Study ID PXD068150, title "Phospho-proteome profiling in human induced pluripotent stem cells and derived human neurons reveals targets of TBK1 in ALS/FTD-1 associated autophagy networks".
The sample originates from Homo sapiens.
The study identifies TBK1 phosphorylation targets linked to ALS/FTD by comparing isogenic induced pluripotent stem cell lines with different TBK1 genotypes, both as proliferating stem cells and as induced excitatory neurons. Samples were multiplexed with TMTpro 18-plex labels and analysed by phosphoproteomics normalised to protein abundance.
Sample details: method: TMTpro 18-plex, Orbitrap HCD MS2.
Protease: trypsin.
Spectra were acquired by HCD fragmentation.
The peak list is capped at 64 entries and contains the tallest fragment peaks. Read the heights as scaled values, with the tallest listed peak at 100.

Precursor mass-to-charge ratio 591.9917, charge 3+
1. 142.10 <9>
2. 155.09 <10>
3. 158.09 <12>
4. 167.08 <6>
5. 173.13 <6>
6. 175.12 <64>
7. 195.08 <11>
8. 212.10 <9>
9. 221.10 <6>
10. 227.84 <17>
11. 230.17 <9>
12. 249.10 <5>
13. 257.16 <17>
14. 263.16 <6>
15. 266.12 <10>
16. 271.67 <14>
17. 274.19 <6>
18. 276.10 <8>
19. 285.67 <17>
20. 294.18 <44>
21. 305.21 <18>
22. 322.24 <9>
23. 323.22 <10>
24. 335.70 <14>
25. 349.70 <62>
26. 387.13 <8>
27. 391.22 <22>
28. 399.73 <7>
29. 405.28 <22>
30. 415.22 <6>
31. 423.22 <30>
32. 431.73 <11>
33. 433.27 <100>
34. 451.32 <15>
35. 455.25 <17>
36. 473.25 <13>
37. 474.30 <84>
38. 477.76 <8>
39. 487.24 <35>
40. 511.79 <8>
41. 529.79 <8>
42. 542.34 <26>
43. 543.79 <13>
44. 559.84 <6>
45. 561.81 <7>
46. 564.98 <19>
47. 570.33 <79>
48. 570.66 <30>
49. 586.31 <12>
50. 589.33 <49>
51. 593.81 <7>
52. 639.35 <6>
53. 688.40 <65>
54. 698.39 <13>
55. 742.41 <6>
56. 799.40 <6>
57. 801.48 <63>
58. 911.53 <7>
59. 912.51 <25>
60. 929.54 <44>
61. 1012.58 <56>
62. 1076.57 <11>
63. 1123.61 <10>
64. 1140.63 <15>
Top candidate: [TMTpro]-QHQM[Oxidation]QLVDSIVR (prob. 99%)
Modifications: a TMTpro tag on the N-terminus and oxidation on M4
Calculated monoisotopic mass: 1772.9528 Da
Error: +0.3 ppm
Share of listed intensity explained: 74%
Taxon: Homo sapiens
Precursor neutral mass: 1772.953 Da
Peak identities: 158.09 y(1)-NH3; 175.12 y(1); 257.16 y(2)-NH3; 266.12 int(HQ); 274.19 y(2); 276.10 int(QM[Oxidation]); 285.67 b(2)++; 305.21 whole tag; 349.70 b(3)++; 405.28 a(1); 415.22 int(LVDS); 423.22 b(4)++; 433.27 b(1); 474.30 y(4); 487.24 b(5)++; 529.79 y(9)-H2O++; 542.34 a(2); 543.79 b(6)++; 570.33 b(2); 570.66 precursor-CH4SO+++; 586.31 precursor-NH3+++; 589.33 y(5); 593.81 y(10)-H2O++; 688.40 y(6); 698.39 b(3); 801.48 y(7); 911.53 y(8)-H2O; 912.51 y(8)-NH3; 929.54 y(8); 1012.58 y(9)-CH4SO; 1076.57 y(9); 1140.63 y(10)-CH4SO